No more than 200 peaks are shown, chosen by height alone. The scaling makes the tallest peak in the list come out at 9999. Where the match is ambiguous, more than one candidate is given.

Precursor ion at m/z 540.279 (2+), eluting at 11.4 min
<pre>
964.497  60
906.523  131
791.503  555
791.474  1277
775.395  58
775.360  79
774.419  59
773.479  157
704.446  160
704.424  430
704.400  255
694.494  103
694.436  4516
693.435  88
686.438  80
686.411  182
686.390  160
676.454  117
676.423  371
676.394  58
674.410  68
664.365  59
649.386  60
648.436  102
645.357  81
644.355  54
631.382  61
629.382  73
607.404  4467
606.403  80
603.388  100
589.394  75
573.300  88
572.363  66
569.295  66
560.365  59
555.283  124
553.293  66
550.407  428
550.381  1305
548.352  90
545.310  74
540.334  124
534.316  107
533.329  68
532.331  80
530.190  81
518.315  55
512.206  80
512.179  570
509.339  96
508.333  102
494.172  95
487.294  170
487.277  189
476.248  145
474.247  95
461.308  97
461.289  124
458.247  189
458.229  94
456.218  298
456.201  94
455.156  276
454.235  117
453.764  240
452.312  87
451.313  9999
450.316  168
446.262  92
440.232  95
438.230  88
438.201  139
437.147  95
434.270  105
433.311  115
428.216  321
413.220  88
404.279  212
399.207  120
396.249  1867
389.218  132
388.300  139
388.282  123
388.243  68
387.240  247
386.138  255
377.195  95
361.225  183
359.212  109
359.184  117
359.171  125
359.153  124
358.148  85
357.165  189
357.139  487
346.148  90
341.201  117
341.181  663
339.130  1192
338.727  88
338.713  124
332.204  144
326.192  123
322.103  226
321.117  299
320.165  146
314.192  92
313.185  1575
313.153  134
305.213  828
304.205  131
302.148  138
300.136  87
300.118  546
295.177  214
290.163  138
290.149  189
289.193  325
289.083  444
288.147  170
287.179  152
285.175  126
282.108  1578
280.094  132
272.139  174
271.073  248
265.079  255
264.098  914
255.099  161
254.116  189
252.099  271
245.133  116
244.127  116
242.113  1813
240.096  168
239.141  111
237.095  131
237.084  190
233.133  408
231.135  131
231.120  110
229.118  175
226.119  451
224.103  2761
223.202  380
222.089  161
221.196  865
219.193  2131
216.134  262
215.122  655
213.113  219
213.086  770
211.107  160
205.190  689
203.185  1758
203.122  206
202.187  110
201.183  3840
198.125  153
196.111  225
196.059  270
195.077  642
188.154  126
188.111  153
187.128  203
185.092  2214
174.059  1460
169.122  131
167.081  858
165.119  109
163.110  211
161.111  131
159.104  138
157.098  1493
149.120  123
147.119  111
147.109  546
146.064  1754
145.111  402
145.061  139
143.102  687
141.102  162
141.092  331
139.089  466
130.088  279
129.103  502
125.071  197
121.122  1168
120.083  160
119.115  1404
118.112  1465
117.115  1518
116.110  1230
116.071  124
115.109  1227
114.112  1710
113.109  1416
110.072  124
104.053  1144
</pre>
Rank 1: [Acetyl]-MDPSGVK[iTRAQ8plex] (confidence 99%)
Modified residues: acetylation on the N-terminus and an iTRAQ 8-plex tag on K7; Share of listed intensity explained: 60%; Bonds covered: 6 of 6; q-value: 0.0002; Precursor neutral mass: 1078.543 Da; Residues whose order the peaks leave open: none
Peak assignments:
104.05,Imm-M
113.11,reporter ion
114.11,reporter ion
115.11,reporter ion
116.11,reporter ion
117.12,reporter ion
118.11,reporter ion
119.12,reporter ion
121.12,reporter ion
129.10,internal GV-CO
145.06,internal SG
146.06,a(1)+
157.10,internal GV
167.08,internal PS-H2O
174.06,b(1)+
185.09,internal PS
213.09,internal DP
224.10,internal PSG-H2O
226.12,internal SGV-H2O
242.11,internal PSG
244.13,internal SGV
271.07,b(2)-H2O+
282.11,internal DPS-H2O
289.08,b(2)+
300.12,internal DPS
305.21,tag ion
338.71,y(4)-H2O++
341.18,internal PSGV
357.14,internal DPSG
358.15,a(3)+
386.14,b(3)+
387.24,y(5)-H2O++
396.25,y(5)++
451.31,y(1)+
452.31,y(1)+ 13C
453.76,y(6)++
455.16,b(4)-H2O+
512.18,b(5)-H2O+
530.19,b(5)+
550.38,y(2)+
589.39,y(3)-H2O+
607.40,y(3)+
676.42,y(4)-H2O+
694.44,y(4)+
773.48,y(5)-H2O+
791.50,y(5)+
906.52,y(6)+

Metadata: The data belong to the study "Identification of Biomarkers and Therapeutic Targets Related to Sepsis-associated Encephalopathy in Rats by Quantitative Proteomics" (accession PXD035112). Species sampled: Rattus norvegicus. Experimental condition: strain: Sprague-Dawley; material: whole brain tissue; time: 24 h after surgery; mixed groups: cecal ligation and puncture sepsis and sham surgery. Peptides were generated by digestion with trypsin. Spectrometer: TripleTOF 5600.